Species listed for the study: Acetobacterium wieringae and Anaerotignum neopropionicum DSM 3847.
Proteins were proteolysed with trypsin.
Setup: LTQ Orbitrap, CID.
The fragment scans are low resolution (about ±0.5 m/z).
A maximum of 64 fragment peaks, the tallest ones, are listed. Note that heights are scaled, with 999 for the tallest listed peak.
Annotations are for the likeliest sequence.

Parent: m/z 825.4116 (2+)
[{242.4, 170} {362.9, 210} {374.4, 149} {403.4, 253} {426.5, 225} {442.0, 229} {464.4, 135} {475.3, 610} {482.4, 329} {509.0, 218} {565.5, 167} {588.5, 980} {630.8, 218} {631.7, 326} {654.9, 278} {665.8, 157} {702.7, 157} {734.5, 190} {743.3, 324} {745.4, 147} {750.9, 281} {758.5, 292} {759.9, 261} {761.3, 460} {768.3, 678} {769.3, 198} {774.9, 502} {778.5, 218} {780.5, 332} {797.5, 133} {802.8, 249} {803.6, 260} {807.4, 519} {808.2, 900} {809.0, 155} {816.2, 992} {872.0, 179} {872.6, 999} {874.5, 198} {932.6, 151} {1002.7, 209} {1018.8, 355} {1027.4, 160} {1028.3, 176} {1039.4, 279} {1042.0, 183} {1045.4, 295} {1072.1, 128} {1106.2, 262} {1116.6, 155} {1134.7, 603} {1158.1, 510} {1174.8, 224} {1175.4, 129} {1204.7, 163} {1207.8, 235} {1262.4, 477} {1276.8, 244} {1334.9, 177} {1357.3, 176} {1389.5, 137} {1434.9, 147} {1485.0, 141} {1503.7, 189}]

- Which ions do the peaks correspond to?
  242.4 [y2-H2O] | 374.4 [y3] | 475.3 [y4] | 588.5 [y5] | 758.5 [y7] | 768.3 [y14++] | 778.5 [b7] | 816.2 [parent-H2O++] | 872.6 [y8] | 874.5 [b8-H2O] | 1045.4 [b10-NH3] | 1116.6 [y10-H2O] | 1134.7 [y10] | 1175.4 [b11] | 1262.4 [y11] | 1276.8 [b12] | 1434.9 [y13] | 1503.7 [b14]

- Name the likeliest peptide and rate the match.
  NTGDQDFNGILTNIK
How sure: 0.99

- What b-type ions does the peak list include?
  b7, b11, b12 and b14.